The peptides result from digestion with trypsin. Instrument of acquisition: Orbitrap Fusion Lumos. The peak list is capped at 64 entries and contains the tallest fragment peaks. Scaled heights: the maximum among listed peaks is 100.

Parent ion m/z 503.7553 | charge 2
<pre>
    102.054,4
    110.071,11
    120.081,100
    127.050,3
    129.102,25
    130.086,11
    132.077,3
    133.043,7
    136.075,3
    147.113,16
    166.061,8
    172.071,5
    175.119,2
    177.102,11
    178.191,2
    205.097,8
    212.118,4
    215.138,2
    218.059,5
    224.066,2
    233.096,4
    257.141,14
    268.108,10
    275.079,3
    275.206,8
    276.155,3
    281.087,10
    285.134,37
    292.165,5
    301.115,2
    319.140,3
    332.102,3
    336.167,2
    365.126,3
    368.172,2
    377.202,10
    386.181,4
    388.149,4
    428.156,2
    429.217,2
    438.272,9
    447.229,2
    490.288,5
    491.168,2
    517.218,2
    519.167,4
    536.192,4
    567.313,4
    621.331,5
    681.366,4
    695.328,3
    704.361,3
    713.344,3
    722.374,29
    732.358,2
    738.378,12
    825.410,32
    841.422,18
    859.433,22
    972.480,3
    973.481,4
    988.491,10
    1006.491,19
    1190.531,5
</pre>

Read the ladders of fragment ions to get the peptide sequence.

The 2+ precursor ion, m/z 503.7553, has neutral mass 1005.496 Da.

y series, C-terminal end first, starting from the mass of water plus a proton (19.018):
y1 147.113: +128.095 = K
y2 276.155: +129.042 = E
y3 377.202: +101.047 = T
y4 490.288: +113.086 = L/I
y5 621.331: +131.043 = M
y6 722.374: +101.043 = T
y7 859.433: +137.059 = H
Last y ion to MH+: 147.07 = F

b-ion ladder, read starting at the N-terminus, from a single proton (1.007):
b2 285.134: +284.127 = possibly F + H
b3 386.181: +101.047 = T
b4 517.218: +131.037 = M

The matching peptide is FHTMITEK; 1005.495 Da is its calculated mass. The steps do not tell L from I, so the letters chosen there are not shown by the ladders.

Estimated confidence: 99%
Annotated peaks: immonium F at 120.081, b2 at 285.134, y6 at 722.374, y1-H2O at 129.102, y7 at 859.433, y7-H2O at 841.422, y1 at 147.113, a2 at 257.141, y1-NH3 at 130.086, immonium H at 110.071, y3 at 377.202, y5 at 621.331, y4 at 490.288, b3 at 386.181, immonium E at 102.054, int(TM) at 233.096, y2 at 276.155, b6-H2O at 713.344, y6-H2O at 704.361, b3-H2O at 368.172, int(TMIT) at 447.229, int(IT) at 215.138, b4 at 517.218